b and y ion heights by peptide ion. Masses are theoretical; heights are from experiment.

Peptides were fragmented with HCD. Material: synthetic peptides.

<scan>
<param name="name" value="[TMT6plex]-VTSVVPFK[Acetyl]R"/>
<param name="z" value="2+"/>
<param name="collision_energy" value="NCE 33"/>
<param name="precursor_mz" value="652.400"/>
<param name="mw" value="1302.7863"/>
<mzs>1129.682 975.562 959.576 874.515 787.482 715.455 688.414 616.387 589.346 517.318 492.293 430.286 329.239 175.119</mzs>
<intensities>12.0 65.0 11.0 19.0 10.0 100.0 15.0 65.0 37.0 19.0 3.0 23.0 72.0 55.0</intensities>
<label>"b8" "y8" "b7" "y7" "y6" "b5" "y5" "b4" "y4" "b3" "y3" "b2" "b1" "y1"</label>
</scan>

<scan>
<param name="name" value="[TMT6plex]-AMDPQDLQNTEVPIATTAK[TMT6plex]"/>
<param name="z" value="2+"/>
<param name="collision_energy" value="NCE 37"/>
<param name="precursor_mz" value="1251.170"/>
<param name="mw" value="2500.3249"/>
<mzs>1571.757 1472.689 1373.784 1343.646 1259.741 1158.693 1128.556 1029.651 1000.497 930.582 887.413 833.529 772.386 720.445 649.408 548.361 547.275 447.313 432.248 376.276 301.207</mzs>
<intensities>2.0 3.0 2.0 1.0 2.0 2.0 5.0 6.0 7.0 46.0 25.0 1.0 5.0 14.0 12.0 11.0 100.0 11.0 10.0 16.0 13.0</intensities>
<label>"b12" "b11" "y11" "b10" "y10" "y9" "b8" "y8" "b7" "y7" "b6" "y6" "b5" "y5" "y4" "y3" "b3" "y2" "b2" "y1" "b1"</label>
</scan>

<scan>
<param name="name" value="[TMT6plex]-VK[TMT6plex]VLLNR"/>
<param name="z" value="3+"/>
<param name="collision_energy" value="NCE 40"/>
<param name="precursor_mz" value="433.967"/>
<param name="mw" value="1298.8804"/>
<mzs>971.656 785.565 614.398 563.392 515.330 506.370 486.332 449.828 402.246 393.286 343.752 329.239 289.162 175.119</mzs>
<intensities>12.0 3.0 19.0 17.0 17.0 8.0 17.0 70.0 15.0 83.0 47.0 19.0 10.0 100.0</intensities>
<label>"y6" "b3" "y5" "b6²⁺" "y4" "b5²⁺" "y6²⁺" "b4²⁺" "y3" "b3²⁺" "b2²⁺" "b1" "y2" "y1"</label>
</scan>

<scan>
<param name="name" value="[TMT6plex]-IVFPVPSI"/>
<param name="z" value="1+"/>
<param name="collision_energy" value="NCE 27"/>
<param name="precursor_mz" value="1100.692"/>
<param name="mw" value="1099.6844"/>
<mzs>969.597 785.512 758.445 686.444 659.376 589.391 512.308 442.323 415.255 343.254 316.187</mzs>
<intensities>15.0 99.0 4.0 11.0 13.0 100.0 12.0 38.0 1.0 16.0 22.0</intensities>
<label>"b7" "b5" "y7" "b4" "y6" "b3" "y5" "b2" "y4" "b1" "y3"</label>
</scan>

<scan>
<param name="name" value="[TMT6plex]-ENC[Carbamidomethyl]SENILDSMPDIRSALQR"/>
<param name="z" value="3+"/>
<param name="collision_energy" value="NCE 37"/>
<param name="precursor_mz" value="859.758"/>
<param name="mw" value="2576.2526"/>
<mzs>1734.751 1304.599 1273.668 1202.078 1189.572 1110.031 1076.488 1055.596 1053.009 963.404 958.543 864.957 849.361 843.516 720.318 637.338 633.286 593.822 574.331 528.301 487.299 473.256 422.262 365.720 359.213 303.178 175.119</mzs>
<intensities>1.0 10.0 2.0 3.0 3.0 3.0 10.0 3.0 2.0 27.0 2.0 3.0 12.0 7.0 9.0 54.0 8.0 2.0 10.0 7.0 3.0 5.0 100.0 3.0 10.0 2.0 23.0</intensities>
<label>"b13" "b9" "y11" "b19²⁺" "b8" "y19²⁺" "b7" "y9" "y18²⁺" "b6" "y8" "y15²⁺" "b5" "y7" "b4" "y11²⁺" "b3" "y10²⁺" "y5" "y9²⁺" "y4" "b2" "y7²⁺" "y6²⁺" "b1" "y2" "y1"</label>
</scan>

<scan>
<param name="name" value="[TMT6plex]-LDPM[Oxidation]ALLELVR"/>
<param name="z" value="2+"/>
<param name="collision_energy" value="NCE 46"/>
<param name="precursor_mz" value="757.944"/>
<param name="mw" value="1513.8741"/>
<mzs>886.491 813.519 773.406 742.482 702.369 629.398 555.334 516.314 458.281 387.271 343.254 274.187 175.119</mzs>
<intensities>3.0 15.0 8.0 5.0 5.0 6.0 8.0 5.0 100.0 25.0 36.0 8.0 61.0</intensities>
<label>"b6" "y7" "b5" "y6" "b4" "y5" "b3" "y4" "b2" "y3" "b1" "y2" "y1"</label>
</scan>

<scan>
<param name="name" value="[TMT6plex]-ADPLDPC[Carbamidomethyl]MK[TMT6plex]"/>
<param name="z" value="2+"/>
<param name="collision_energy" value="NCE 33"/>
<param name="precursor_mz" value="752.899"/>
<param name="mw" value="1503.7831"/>
<mzs>1204.590 1089.563 879.427 764.400 741.398 667.347 626.371 545.285 513.287 507.316 416.234 376.276 301.207</mzs>
<intensities>2.0 26.0 4.0 100.0 66.0 3.0 4.0 1.0 2.0 6.0 86.0 18.0 9.0</intensities>
<label>"y8" "y7" "y5" "y4" "b5" "y3" "b4" "y7²⁺" "b3" "y2" "b2" "y1" "b1"</label>
</scan>

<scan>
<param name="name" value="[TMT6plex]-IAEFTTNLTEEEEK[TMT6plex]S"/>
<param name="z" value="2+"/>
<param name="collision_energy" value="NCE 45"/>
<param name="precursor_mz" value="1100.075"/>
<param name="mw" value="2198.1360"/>
<mzs>1119.625 1080.526 1006.541 979.478 892.498 850.436 791.450 721.393 690.402 592.350 543.334 463.308 414.291 343.254</mzs>
<intensities>2.0 4.0 9.0 3.0 4.0 4.0 15.0 8.0 28.0 11.0 91.0 23.0 69.0 100.0</intensities>
<label>"b8" "y7" "b7" "y6" "b6" "y5" "b5" "y4" "b4" "y3" "b3" "y2" "b2" "b1"</label>
</scan>